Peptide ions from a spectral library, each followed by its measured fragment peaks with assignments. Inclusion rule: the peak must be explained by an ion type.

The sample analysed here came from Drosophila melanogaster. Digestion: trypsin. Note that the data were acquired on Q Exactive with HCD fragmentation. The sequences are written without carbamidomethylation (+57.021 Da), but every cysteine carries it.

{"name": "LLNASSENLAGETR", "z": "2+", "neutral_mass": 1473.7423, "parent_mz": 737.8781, "mz": [112.088, 158.092, 175.119, 199.181, 227.175, 276.166, 341.216, 462.228, 533.265, 760.393, 889.438, 976.468, 1063.502, 1248.581], "intensity": [9, 26, 100, 47, 23, 31, 22, 14, 19, 18, 10, 23, 29, 25], "annotation": ["immonium R-NH3", "y1-NH3", "y1", "a2", "b2", "y2", "b3", "y4", "y5", "y7", "y8", "y9", "y10", "y12"]}
How sure: firm